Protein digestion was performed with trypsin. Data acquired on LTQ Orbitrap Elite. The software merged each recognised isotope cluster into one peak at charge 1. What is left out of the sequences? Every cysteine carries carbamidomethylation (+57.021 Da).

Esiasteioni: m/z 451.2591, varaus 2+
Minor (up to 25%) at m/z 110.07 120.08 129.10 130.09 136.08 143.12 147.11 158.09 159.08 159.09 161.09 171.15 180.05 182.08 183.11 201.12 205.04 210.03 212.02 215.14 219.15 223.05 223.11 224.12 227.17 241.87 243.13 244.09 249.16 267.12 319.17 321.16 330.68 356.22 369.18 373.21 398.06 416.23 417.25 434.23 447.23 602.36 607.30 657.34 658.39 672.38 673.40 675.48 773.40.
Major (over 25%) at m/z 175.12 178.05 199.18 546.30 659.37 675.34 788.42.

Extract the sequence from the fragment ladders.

The neutral mass calculated from the precursor m/z 451.2591 and charge 2+ is 900.504 Da.

The y ladder begins at 19.018 (water plus a proton) and is read from the C-terminus:
y1 175.12: +156.10 = R
y3 319.17: +144.05 = a gap, perhaps G + S
y4 447.23: +128.06 = Q
y5 546.30: +99.07 = V
y6 675.34: +129.04 = E
y7 788.42: +113.08 = L/I
What is left from the last y ion to MH+: 113.09 = L/I

Here is the b series, read from the N-terminus and starting from a proton (1.007):
b2 227.17: +226.16 = a gap consistent with L/I + L/I
b3 356.22: +129.05 = E

Reading, N- to C-terminus: LLEVQ[gap 144.05]R (unresolved stretches are given as masses). Each L may be isoleucine.

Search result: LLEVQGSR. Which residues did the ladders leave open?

- GS: calculated 144.053, observed 144.05
Whole peptide: calculated 900.503 Da, measured 900.504.

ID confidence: 0.99
Peak assignments: 158.09 (y1-NH3), 175.12 (y1), 199.18 (a2), 215.14 (int(LE-CO)), 224.12 (y4²⁺), 227.17 (b2), 243.13 (int(LE)), 319.17 (y3), 356.22 (b3), 447.23 (y4), 546.30 (y5), 675.34 (y6), 788.42 (y7)